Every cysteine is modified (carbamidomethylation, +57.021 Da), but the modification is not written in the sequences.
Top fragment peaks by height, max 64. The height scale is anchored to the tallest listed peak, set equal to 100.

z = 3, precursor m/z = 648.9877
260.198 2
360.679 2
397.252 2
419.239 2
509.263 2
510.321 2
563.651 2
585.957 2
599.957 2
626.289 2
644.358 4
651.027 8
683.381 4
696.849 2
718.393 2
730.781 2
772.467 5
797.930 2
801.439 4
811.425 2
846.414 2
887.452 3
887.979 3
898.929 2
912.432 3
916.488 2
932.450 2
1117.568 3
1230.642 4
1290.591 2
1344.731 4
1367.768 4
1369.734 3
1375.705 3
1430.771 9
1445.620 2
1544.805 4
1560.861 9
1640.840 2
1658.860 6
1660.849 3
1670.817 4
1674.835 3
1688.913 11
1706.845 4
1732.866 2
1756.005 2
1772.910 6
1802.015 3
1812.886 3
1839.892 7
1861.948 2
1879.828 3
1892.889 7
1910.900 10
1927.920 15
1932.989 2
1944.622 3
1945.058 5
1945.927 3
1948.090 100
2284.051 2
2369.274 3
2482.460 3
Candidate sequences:
- DGNNNSILHM[Oxidation]WHLHLK (0.90)
Mods: oxidation on M10; Precursor error: -0.6 ppm; Bonds covered: 8 of 15; Species: Mus musculus; Precursor neutral mass: 1943.941 Da
Fragment assignments:
260.198 2 y2
360.679 2 ?
397.252 2 y3
419.239 2 ?
509.263 2 ?
510.321 2 ?
563.651 2 ?
585.957 2 ?
599.957 2 ?
626.289 2 ?
644.358 4 ?
651.027 8 ?
683.381 4 ?
696.849 2 ?
718.393 2 ?
730.781 2 ?
772.467 5 ?
797.930 2 ?
801.439 4 ?
811.425 2 ?
846.414 2 ?
887.452 3 ?
887.979 3 ?
898.929 2 ?
912.432 3 ?
916.488 2 ?
932.450 2 ?
1117.568 3 y8
1230.642 4 y9
1290.591 2 ?
1344.731 4 ?
1367.768 4 ?
1369.734 3 ?
1375.705 3 ?
1430.771 9 y11
1445.620 2 ?
1544.805 4 y12
1560.861 9 ?
1640.840 2 y13-H2O
1658.860 6 y13
1660.849 3 ?
1670.817 4 ?
1674.835 3 ?
1688.913 11 ?
1706.845 4 ?
1732.866 2 ?
1756.005 2 ?
1772.910 6 y14
1802.015 3 ?
1812.886 3 y15-NH3
1839.892 7 ?
1861.948 2 ?
1879.828 3 ?
1892.889 7 ?
1910.900 10 ?
1927.920 15 ?
1932.989 2 ?
1944.622 3 ?
1945.058 5 ?
1945.927 3 ?
1948.090 100 ?
2284.051 2 ?
2369.274 3 ?
2482.460 3 ?

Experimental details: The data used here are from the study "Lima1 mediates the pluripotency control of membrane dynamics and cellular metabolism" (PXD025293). The sample derives from Mus musculus. The sample: treatment: proximity-dependent biotinylation of Lima1 interactors; extract: anti-biotin antibody enrichment of biotinylated peptides. For digestion, trypsin was used. Acquisition was done on timsTOF Pro. Where isotope peaks gave a fragment's charge, it was converted to its singly charged m/z.